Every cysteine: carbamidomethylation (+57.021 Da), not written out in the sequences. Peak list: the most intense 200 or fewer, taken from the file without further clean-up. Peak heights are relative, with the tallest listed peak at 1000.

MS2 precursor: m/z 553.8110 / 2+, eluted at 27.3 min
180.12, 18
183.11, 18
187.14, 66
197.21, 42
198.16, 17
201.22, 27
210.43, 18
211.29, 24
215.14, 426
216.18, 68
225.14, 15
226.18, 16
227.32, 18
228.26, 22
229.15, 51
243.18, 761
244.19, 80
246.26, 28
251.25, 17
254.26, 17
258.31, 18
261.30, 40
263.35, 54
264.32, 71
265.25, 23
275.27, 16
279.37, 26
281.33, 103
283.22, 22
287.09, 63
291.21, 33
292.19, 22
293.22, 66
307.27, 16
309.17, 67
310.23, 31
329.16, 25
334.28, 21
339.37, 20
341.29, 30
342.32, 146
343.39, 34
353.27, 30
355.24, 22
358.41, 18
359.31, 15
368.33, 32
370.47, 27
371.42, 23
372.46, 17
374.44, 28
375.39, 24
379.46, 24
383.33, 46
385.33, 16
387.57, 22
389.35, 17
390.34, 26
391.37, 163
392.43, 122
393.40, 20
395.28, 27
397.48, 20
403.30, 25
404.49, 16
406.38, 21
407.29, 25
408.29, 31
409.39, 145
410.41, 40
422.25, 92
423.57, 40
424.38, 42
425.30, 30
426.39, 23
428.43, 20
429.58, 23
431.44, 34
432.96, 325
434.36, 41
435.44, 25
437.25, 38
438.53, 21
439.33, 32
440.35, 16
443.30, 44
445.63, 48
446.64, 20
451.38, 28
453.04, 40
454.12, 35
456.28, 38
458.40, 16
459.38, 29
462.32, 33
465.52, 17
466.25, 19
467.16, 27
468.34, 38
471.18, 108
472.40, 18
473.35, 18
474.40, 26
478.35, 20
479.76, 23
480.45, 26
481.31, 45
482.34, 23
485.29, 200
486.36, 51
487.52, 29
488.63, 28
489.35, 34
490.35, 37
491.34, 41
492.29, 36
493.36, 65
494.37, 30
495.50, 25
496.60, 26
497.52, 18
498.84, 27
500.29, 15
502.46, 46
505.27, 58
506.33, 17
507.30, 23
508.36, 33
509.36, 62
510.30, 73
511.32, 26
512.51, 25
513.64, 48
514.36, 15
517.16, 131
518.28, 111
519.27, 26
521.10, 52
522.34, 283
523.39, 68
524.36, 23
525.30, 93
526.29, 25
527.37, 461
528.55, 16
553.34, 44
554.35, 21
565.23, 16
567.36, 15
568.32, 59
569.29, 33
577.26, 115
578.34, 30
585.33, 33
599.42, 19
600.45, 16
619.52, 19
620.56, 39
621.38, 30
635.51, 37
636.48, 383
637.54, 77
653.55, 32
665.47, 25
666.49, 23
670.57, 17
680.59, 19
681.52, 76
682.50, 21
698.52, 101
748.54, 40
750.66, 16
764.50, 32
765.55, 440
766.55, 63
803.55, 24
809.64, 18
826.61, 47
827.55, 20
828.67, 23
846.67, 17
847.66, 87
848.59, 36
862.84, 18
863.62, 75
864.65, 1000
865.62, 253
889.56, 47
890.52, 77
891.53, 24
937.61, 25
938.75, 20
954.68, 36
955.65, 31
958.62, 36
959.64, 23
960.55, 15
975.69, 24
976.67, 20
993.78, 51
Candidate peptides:
#1 LEVENLQQK[+6.0201] (0.99)
Modifications: a heavy SILAC label on K9 | Share of listed intensity explained: 43% | Bonds covered: 7 of 8 | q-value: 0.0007 | Protein match: Glycerophosphocholine acyltransferase 1 (GPC1, P48236) | Residues: 385-393 | Species: Saccharomyces cerevisiae | Measured neutral mass: 1105.607 Da | Order not shown by the fragments: L1-E2
Identified fragments:
215.14: a2
243.18: b2
281.33: y2
342.32: b3
391.37: y3-18
409.39: y3
410.41: y3 iso1
432.96: y7^2
522.34: y4
523.39: y4 iso1
636.48: y5
637.54: y5 iso1
698.52: b6
765.55: y6
766.55: y6 iso1
826.61: b7
827.55: b7 iso1
847.66: y7-17
848.59: y7-17 iso1
864.65: y7
865.62: y7 iso1
937.61: b8-17
954.68: b8

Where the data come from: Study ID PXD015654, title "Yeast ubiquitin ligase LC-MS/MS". Material from Saccharomyces cerevisiae was analysed. The sample: material: cells; medium: synthetic complete medium (SILAC light/heavy); time: early logarithmic phase. Proteolysis was carried out with trypsin. Run on LTQ Orbitrap Velos, fragmented with CID. Fragments were measured at unit resolution, so match them within 0.5 m/z.